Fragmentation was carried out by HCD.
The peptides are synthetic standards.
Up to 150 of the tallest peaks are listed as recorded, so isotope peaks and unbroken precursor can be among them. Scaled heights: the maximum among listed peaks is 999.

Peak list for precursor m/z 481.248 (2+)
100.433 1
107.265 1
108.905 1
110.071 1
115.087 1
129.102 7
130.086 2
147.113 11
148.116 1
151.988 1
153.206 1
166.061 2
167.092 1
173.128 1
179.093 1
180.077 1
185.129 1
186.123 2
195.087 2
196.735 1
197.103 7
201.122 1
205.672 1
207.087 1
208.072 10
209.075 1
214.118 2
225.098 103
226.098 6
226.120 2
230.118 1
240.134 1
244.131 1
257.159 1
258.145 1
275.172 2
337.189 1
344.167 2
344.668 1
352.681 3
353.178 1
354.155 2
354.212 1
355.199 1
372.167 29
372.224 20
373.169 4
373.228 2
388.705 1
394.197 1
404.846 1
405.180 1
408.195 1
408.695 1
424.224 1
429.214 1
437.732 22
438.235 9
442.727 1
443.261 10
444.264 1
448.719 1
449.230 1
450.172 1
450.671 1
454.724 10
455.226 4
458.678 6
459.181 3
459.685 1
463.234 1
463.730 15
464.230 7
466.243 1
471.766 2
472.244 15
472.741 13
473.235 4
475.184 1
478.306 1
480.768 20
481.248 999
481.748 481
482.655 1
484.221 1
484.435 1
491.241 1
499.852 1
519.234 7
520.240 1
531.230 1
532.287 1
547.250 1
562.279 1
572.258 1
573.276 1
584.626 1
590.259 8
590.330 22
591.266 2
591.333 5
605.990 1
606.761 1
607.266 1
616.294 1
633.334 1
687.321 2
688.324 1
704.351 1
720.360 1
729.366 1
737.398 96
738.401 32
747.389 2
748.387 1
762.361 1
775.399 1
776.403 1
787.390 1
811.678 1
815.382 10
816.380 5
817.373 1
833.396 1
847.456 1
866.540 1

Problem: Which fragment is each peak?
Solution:
110.071 imm. H
129.102 y1-H2O
130.086 y1-NH3
147.113 y1
148.116 y1 iso1
197.103 a2
207.087 b2-H2O
225.098 b2
226.120 PQ internal
257.159 y2-H2O
258.145 y2-NH3
275.172 y2
344.167 b6++
344.668 b6++ iso1
354.155 b3-H2O
354.212 y3-H2O
355.199 y3-NH3
372.167 b3
372.224 y3
373.169 b3 iso1
373.228 y3 iso1
408.195 b7++
408.695 b7++ iso1
429.214 y7-NH3++
437.732 y7++
438.235 y7++ iso1
443.261 y4
444.264 y4 iso1
463.234 FFAP internal
472.244 prec-H2O++
472.741 prec-H2O++ iso1
481.248 prec++
481.748 prec++ iso1
491.241 a4
519.234 b4
520.240 b4 iso1
572.258 b5-H2O
590.330 y5
591.333 y5 iso1
687.321 b6
688.324 b6 iso1
737.398 y6
738.401 y6 iso1
787.390 a7
815.382 b7
816.380 b7 iso1

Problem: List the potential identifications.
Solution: SHFFAPQK
P(correct): 99%

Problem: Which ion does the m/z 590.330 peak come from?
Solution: Ion: y5. m/z: 590.330. Corresponds to the last 5 residues (FAPQK), charge 1+.

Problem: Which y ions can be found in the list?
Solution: y1, y2, y3, y4, y5, y6 and y7.